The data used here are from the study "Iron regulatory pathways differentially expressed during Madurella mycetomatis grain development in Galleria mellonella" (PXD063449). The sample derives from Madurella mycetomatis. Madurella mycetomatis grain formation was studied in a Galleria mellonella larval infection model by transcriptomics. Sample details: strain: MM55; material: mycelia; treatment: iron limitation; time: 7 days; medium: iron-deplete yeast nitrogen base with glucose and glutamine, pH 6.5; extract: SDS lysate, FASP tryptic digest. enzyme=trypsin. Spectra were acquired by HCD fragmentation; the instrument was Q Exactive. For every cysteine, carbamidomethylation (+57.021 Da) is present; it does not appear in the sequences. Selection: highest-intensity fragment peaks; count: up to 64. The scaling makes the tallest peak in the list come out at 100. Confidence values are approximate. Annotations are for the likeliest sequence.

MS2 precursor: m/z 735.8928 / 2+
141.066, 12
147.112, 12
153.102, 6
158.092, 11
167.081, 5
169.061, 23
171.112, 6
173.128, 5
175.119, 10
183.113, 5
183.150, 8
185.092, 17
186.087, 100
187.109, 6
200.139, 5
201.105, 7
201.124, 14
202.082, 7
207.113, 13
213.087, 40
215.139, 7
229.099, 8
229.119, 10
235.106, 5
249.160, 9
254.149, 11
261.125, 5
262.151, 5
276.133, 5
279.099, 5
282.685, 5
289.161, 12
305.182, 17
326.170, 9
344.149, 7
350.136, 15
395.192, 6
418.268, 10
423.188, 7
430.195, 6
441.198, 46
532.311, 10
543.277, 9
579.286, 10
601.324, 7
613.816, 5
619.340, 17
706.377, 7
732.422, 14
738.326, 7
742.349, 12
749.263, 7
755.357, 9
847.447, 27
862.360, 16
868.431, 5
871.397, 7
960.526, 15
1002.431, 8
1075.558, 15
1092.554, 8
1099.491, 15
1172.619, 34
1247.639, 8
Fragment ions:
147.11 y1 +K
305.18 y3 +GT
418.27 y4 +I
532.31 y5 +N
619.34 y6 +S
732.42 y7 +I
847.45 y8 +D
960.53 y9 +I
1075.56 y10 +D
1172.62 y11 +P
186.09 b2 +AN
601.32 y6-H2O
169.06 b2-NH3
158.09 a2
326.17 internal-IPD
430.20 internal-DISN
441.20 internal-PDID
Putative peptide: ANIPDIDISNIGTK (prob. 99%)
Formula: C63H107N17O23 | Backbone bonds with an ion: 11 of 13 | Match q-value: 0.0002 | From protein: Phosphoglucomutase (MMYC01_201045, A0A175WD44) | Protein positions: 157-170 | Neutral mass: 1469.771 Da | Specificity: one end was not made by the enzyme